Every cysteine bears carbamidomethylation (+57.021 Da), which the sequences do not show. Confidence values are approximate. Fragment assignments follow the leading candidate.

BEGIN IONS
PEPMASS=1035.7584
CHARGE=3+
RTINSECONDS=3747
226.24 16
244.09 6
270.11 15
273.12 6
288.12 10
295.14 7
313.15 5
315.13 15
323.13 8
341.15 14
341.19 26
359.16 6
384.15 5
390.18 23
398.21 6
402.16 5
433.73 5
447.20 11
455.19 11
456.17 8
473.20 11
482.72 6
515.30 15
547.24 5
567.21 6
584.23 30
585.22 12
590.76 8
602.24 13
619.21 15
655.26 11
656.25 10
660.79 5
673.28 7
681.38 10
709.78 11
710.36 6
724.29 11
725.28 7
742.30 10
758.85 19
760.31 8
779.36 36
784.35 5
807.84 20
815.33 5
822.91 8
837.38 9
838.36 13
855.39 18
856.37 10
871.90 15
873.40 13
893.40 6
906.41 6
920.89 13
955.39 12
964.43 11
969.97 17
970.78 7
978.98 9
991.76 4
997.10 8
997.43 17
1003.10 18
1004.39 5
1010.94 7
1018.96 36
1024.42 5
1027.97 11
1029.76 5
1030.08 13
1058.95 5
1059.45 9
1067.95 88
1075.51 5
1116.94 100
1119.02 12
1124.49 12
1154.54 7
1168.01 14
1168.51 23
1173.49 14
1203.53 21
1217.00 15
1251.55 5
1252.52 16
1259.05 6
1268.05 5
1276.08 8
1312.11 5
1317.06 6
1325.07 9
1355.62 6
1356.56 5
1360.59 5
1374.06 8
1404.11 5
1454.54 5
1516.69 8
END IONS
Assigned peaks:
515.30  y(4)
779.36  y(6) +PS[+79.9663]
390.18  y(6)(2+)
893.40  y(7) +N
447.20  y(7)(2+)
482.72  y(8)(2+) +A
547.24  y(9)(2+) +E
590.76  y(10)(2+) +S
1251.55  y(11) +A
709.78  y(12)(2+) +S[+79.9663]
807.84  y(14)(2+) +PV
920.89  y(16)(2+) +PE
1004.39  y(17)(2+) +S[+79.9663]
1116.94  y(19)(2+) +PQ
1173.49  y(20)(2+) +L
1217.00  y(21)(2+) +S
1252.52  y(22)(2+) +A
1374.06  y(24)(2+) +NE
288.12  b(3) +EAS
359.16  b(4) +A
473.20  b(5) +N
602.24  b(6) +E
673.28  b(7) +A
760.31  b(8) +S
873.40  b(9) +L
681.38  y(6)-H3PO4
341.19  y(6)-H3PO4(2+)
398.21  y(7)-H3PO4(2+)
433.73  y(8)-H3PO4(2+)
660.79  y(12)-H3PO4(2+)
1516.69  y(14)-H3PO4
758.85  y(14)-H3PO4(2+)
871.90  y(16)-H3PO4(2+)
955.39  y(17)-H3PO4(2+)
1067.95  y(19)-H3PO4(2+)
1124.49  y(20)-H3PO4(2+)
1168.01  y(21)-H3PO4(2+)
1203.53  y(22)-H3PO4(2+)
1268.05  y(23)-H3PO4(2+)
1325.07  y(24)-H3PO4(2+)
1360.59  y(25)-H3PO4(2+)
1404.11  y(26)-H3PO4(2+)
270.11  b(3)-H2O
341.15  b(4)-H2O
455.19  b(5)-H2O
456.17  b(5)-NH3
584.23  b(6)-H2O
656.25  b(7)-NH3
742.30  b(8)-H2O
855.39  b(9)-H2O
856.37  b(9)-NH3
1003.10  p-H3PO4(3+)
1029.76  p-H2O(3+)
1030.08  p-NH3(3+)
244.09  internal NE
273.12  internal SAN
315.13  internal ANE
402.16  internal SANE
619.21  internal PQS[+79.9663]PE
1168.51  y(21)-H3PO4(2+) 13C
Sequence: EASANEASLPQS[+79.9663]PEPVS[+79.9663]ASEANPS[+79.9663]PSRR
Match confidence: strong, 90%
Other candidates: EASANEASLPQS[+79.9663]PEPVSAS[+79.9663]EANPS[+79.9663]PSRR (very weak, 5%)
Positional isomers that this scan does not fully resolve.
Chemical formula: C117H192N37O56P3
Monoisotopic mass: 3104.2526 Da
Bonds covered: 18 of 27
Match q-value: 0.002
Source protein: Protease Do-like 9 (DEGP9, Q9FL12)
Location: 28-55

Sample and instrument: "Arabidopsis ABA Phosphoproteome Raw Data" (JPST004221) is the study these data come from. The sample material stems from Arabidopsis thaliana. Sample conditions: strain: Col-0; genotype: wild type; material: root; treatment: abscisic acid (ABA); dose: 50 µM; time: 0 min; extract: phosphopeptide enrichment (HAMMOC). Enzyme: trypsin. The instrument in this experiment was Q Exactive; ions were fragmented by HCD.